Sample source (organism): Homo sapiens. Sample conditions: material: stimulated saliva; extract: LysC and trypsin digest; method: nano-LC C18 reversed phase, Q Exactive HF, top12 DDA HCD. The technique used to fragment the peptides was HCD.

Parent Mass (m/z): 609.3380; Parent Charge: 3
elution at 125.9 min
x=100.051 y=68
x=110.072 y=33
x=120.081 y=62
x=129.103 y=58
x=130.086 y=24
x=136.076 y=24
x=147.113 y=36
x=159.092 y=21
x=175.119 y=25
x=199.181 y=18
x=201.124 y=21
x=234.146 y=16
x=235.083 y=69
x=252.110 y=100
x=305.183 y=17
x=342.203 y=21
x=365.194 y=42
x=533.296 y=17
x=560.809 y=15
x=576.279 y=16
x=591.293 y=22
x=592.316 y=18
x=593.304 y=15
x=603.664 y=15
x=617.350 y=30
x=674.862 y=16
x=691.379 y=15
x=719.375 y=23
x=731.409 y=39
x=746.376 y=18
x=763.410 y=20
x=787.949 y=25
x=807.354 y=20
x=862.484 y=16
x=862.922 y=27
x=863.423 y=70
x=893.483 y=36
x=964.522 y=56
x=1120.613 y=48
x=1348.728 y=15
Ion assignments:
* 147.11 = y1 +K
* 234.15 = y2 +S
* 305.18 = y3 +A
* 533.30 = y5 +ID
* 893.48 = y8 +GFR
* 964.52 = y9 +A
* 1120.61 = y11 +GV
* 560.81 = y11^2
* 617.35 = y12^2 +I
* 1348.73 = y13 +D
* 674.86 = y13^2
* 731.41 = y14^2 +I
* 787.95 = y15^2 +L
* 252.11 = b2 +NH
* 365.19 = b3 +L
* 593.30 = b5 +ID
* 763.41 = b7 +IG
* 862.48 = b8 +V
* 129.10 = y1-H2O
* 130.09 = y1-NH3
* 235.08 = b2-NH3
* 576.28 = b5-NH3
* 746.38 = b7-NH3
* 603.66 = p-NH3^3
* 342.20 = int(LID)
* 110.07 = immonium H
* 120.08 = immonium F
Candidate peptides:
1. NHLIDIGVAGFRIDASK - weak, 50%
2. NHLIDIGVAGFRLDASK - weak, 50%